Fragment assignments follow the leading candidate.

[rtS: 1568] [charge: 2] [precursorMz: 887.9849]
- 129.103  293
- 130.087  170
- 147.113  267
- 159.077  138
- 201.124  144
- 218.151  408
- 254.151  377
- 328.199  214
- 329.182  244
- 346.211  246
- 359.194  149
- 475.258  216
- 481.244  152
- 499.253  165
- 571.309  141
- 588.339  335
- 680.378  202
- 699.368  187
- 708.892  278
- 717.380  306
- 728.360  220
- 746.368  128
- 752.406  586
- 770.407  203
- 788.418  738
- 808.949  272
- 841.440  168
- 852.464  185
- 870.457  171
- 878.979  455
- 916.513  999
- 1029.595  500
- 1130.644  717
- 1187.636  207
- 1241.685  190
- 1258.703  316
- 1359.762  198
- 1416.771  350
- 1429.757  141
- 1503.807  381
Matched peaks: 147.113: y1 +K; 218.151: y2 +A; 346.211: y3 +Q; 475.258: y4 +E; 588.339: y5 +L; 717.380: y6 +E; 788.418: y7 +A; 916.513: y8 +K; 1029.595: y9 +I; 1130.644: y10 +T; 1258.703: y11 +Q; 1359.762: y12 +T; 680.378: y12 2+; 1416.771: y13 +G; 708.892: y13 2+; 1503.807: y14 +S; 752.406: y14 2+; 808.949: y15 2+ +L; 852.464: y16 2+ +S; 159.077: b2 +AS; 359.194: b4 +LS; 746.368: b8; 1187.636: b12; 1429.757: b14 +LE; 129.103: y1-H2O; 130.087: y1-NH3; 201.124: y2-NH3; 328.199: y3-H2O; 329.182: y3-NH3; 571.309: y5-NH3; 699.368: y6-H2O; 770.407: y7-H2O; 1241.685: y11-NH3; 254.151: b3-H2O; 499.253: b6-H2O; 728.360: b8-H2O; 841.440: b9-H2O; 878.979: prec-H2O 2+
Likeliest peptide: ASLSGTQTIKAELEQAK
Match probability: 0.99
PTMs: none | Elemental formula: C75H131N21O28 | Intensity explained: 97% | Backbone bonds with an ion: 16 of 16 | Observed mass: 1773.955 Da | Order taken from the database: none

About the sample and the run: The proteins had been digested by trypsin. Measured on Q Exactive HF (HCD).